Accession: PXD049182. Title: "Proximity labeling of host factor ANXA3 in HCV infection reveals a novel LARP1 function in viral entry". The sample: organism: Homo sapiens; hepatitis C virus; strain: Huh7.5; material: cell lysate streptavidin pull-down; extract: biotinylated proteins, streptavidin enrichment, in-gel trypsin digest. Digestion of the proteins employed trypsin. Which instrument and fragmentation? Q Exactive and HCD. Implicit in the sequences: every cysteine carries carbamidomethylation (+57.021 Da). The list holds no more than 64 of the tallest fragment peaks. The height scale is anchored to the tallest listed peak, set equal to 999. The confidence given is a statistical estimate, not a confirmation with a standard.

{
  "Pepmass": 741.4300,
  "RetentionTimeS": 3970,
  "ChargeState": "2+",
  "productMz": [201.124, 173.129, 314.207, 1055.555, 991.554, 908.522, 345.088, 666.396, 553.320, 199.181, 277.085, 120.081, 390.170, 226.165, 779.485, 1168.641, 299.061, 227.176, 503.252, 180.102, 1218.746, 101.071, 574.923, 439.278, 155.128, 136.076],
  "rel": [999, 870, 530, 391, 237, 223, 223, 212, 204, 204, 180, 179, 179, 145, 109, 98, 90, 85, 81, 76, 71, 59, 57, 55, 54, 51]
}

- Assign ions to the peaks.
  155.128: y1 | 173.129: a2 | 199.181: int. LI-CO | 201.124: b2 | 226.165: y2 | 227.176: int. LI | 277.085: int. M(+15.99)E | 314.207: b3 | 390.170: int. IM(+15.99)E | 439.278: y4 | 503.252: int. LIM(+15.99)E | 553.320: y5 | 666.396: y6 | 779.485: y7 | 908.522: y8 | 1055.555: y9 | 1168.641: y10

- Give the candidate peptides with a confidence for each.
  TVLIM(+15.99)ELINNVAK(+8.01) (prob. 0.99)

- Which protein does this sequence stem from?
  ATP synthase F(1) complex subunit beta, mitochondrial (ATP5F1B, P06576, Homo sapiens), residues 213 to 225.